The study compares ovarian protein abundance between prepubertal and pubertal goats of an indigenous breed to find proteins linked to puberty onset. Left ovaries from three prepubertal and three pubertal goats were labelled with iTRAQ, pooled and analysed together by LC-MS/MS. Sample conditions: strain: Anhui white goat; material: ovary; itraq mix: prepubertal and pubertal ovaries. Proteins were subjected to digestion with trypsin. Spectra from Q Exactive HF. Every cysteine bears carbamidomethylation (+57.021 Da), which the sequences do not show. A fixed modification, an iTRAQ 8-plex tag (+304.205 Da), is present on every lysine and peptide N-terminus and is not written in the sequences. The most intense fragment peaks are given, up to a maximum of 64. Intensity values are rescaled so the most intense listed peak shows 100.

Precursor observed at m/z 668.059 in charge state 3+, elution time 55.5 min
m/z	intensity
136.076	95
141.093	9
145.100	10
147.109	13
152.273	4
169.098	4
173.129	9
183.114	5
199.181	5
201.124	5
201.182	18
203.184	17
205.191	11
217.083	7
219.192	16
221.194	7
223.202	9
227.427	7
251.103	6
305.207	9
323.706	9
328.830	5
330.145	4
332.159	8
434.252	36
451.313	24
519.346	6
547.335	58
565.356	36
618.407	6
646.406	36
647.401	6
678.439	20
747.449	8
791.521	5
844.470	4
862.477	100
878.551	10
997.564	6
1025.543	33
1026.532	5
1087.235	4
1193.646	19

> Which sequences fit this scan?
ELVTDYVSLLNK, probability 99%

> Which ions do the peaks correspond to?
{"imm Y": 136.076, "b1": 434.252, "y1": 451.313, "a2": 519.346, "b2": 547.335, "y2": 565.356, "a3": 618.407, "b3": 646.406, "y3": 678.439, "b4": 747.449, "y4": 791.521, "b5-H2O": 844.470, "b5": 862.477, "y5": 878.551, "b6": 1025.543}

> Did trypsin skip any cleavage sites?
No missed sites.

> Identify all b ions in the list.
b1, b2, b3, b4, b5 and b6.

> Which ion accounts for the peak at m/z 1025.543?
The annotation at m/z 1025.543 is b6, which stands for the first 6 residues (ELVTDY), charge 1+.